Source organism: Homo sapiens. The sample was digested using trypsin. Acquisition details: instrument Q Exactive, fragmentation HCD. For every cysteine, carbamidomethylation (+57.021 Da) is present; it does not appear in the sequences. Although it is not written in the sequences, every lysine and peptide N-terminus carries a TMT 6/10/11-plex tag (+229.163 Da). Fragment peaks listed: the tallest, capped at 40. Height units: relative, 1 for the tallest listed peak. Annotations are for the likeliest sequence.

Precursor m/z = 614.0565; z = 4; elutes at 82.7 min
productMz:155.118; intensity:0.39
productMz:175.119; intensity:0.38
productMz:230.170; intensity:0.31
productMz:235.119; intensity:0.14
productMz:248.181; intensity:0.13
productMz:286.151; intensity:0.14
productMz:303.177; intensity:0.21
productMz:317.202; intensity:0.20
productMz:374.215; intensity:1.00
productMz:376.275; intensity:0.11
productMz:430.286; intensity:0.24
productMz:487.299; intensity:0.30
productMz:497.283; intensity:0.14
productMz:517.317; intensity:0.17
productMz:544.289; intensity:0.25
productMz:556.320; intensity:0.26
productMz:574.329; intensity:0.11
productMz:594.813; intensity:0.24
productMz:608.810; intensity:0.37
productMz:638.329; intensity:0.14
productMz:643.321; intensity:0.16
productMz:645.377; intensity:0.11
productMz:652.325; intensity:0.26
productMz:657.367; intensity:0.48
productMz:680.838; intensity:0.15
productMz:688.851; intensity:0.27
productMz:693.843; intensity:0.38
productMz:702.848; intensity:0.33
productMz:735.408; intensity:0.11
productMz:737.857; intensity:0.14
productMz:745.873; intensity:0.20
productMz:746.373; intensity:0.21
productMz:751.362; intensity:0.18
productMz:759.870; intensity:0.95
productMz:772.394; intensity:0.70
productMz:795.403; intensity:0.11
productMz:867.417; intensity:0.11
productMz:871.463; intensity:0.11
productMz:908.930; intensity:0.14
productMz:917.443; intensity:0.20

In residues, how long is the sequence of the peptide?
Number of residues: 20.

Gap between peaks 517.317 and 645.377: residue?
The gap is 128.060, which matches glutamine (Q), residue mass 128.059.

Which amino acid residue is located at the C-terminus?
That is arginine (R).

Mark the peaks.
y1 = 175.12, y2 = 303.18, y3 = 374.22, y4 = 487.30, y5 = 574.33, b1 = 317.20, b2 = 430.29, b3 = 517.32, b4 = 645.38, b8++ = 544.29, b9++ = 608.81, b10++ = 652.33, b11++ = 702.85, b12++ = 759.87, y2-NH3 = 286.15, y5-H2O = 556.32, y6-CH4SO = 657.37, y7-CH4SO = 772.39, y8-CH4SO = 871.46, y8-H2O = 917.44, b10-H2O++ = 643.32, b11-H2O++ = 693.84, b12-NH3++ = 751.36, whole tag = 230.17

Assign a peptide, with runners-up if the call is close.
SLSQGNRDESTNVDM[+15.9949]SLAQR (0.90)

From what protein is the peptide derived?
Annexin A11 (ANXA11, P50995), residues 340 to 359.